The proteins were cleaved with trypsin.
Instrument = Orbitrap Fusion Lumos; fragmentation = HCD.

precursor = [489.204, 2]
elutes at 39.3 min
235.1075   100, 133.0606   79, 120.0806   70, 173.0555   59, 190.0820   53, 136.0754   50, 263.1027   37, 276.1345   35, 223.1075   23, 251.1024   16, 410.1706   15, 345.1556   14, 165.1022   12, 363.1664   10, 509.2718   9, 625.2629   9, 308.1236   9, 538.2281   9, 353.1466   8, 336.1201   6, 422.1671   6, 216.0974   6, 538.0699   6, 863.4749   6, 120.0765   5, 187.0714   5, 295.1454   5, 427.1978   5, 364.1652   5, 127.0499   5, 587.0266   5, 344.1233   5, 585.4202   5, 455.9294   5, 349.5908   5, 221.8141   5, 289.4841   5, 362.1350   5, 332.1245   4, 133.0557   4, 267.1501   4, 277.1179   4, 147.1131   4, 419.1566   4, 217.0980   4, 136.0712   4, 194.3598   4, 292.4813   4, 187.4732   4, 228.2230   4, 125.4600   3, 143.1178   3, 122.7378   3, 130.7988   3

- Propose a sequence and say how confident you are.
  DFFQSYGN (confidence 0.99)

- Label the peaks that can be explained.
  120.0806 = imm. F; 133.0606 = y1; 136.0754 = imm. Y; 173.0555 = y2-NH3; 190.0820 = y2; 216.0974 = int. QS; 223.1075 = int. SY-CO; 235.1075 = a2; 251.1024 = int. SY; 263.1027 = b2; 267.1501 = int. FF-CO; 276.1345 = int. FQ; 295.1454 = int. FF; 308.1236 = int. SYG; 336.1201 = y3-NH3; 345.1556 = int. FQS-H2O; 353.1466 = y3; 363.1664 = int. FQS; 410.1706 = b3; 422.1671 = y4-H2O; 538.2281 = b4; 625.2629 = b5

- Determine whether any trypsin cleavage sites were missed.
  No, none.

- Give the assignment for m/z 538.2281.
  That peak, m/z 538.2281, is b4: the first 4 residues (DFFQ), charge 1+.

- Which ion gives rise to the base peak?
  m/z 235.1075 is a2: the first 2 residues (DF), charge 1+, minus CO.

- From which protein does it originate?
  Ras GTPase-activating protein-binding protein 1 (G3BP1, Q13283, Homo sapiens), residues 358 to 365 (shared; other genes: 2).